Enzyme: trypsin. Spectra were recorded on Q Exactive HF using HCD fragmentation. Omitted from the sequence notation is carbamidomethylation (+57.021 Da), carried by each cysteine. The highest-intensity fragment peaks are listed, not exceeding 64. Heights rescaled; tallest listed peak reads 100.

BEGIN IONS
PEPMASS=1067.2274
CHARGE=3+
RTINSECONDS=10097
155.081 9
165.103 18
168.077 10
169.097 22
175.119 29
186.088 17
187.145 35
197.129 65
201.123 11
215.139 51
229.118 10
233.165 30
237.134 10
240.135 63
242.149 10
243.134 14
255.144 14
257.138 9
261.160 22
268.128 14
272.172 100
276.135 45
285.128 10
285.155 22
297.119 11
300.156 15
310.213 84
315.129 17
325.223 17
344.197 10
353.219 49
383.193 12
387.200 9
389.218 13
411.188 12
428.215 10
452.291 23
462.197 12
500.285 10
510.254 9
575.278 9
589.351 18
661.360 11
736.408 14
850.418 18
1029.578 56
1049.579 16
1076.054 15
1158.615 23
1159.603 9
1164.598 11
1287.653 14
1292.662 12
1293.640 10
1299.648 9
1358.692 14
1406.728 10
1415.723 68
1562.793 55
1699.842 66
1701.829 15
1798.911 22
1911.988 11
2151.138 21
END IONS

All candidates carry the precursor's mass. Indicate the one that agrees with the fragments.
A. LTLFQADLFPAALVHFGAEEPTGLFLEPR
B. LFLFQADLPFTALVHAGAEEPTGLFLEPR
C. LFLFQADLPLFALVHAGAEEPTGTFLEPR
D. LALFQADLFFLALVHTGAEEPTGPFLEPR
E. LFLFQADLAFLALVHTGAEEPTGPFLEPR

A fits best. A count of matched b and y ions gives 17 for A, 9 for B, 4 for C, 4 for D and 4 for E.

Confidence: very high, 99%
Fragment matches:
ion	m/z
internal PA	169.10
y(1)	175.12
a(2)	187.15
b(2)-H2O	197.13
internal DL-CO	201.12
b(2)	215.14
internal DL	229.12
internal LF-CO	233.17
internal VH	237.13
internal PAA	240.14
internal LE	243.13
y(2)-NH3	255.14
internal LF	261.16
y(2)	272.17
internal FQ	276.14
internal ADL	300.16
b(3)-H2O	310.21
internal QAD	315.13
internal PAAL	353.22
internal FPAA	387.20
internal LFQ	389.22
internal QADL	428.22
internal FQAD	462.20
y(5)	661.36
y(15)++	850.42
y(9)	1029.58
b(9)	1049.58
y(20)++	1076.05
y(10)	1158.62
y(11)	1287.65
y(12)	1358.69
y(13)	1415.72
y(14)	1562.79
y(15)	1699.84
y(16)	1798.91
y(17)	1911.99
y(20)	2151.14